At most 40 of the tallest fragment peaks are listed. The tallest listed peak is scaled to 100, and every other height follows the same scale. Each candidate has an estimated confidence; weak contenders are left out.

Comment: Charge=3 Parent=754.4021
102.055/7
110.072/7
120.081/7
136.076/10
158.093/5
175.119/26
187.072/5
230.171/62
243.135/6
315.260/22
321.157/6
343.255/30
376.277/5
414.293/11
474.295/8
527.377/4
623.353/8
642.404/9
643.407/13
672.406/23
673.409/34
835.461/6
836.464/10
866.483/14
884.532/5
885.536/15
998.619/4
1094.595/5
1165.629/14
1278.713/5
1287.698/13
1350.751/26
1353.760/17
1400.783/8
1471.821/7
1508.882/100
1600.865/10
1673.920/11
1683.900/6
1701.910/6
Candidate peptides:
- (tmt)-QQADEEK(tmt)LAETLEGEL [strong, 90%]
Modified residues: a TMT 6/10/11-plex tag on the N-terminus and a TMT 6/10/11-plex tag on K7; Mass error: +0.2 ppm; Share of listed intensity explained: 23%; Bond coverage: 5 of 15; Observed mass: 2260.184 Da; Residues whose order the peaks leave open: Q1-K7, L12-L16
Annotated peaks: imm E 102.055; intact tag 230.171; y2-18 243.135; b7 1287.698; b8 1400.783; b9 1471.821; b10 1600.865; a11 1673.920; b11-18 1683.900; b11 1701.910

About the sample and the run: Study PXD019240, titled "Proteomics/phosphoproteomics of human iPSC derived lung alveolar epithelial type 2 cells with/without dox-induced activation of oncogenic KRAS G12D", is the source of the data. The sample derives from Homo sapiens. Recorded for this sample: strain: iPSC line with NKX2-1 GFP and SFTPC tdTomato reporters; material: iPSC-derived alveolar epithelial type 2 cells; genotype: doxycycline-inducible KRAS G12D in AAVS1; extract: whole proteome; tmt mix: doxycycline vs vehicle. Digestion was done with trypsin. MS/MS acquired on Q Exactive HF-X. Fragments with a clear isotope pattern were recalculated as singly charged ions.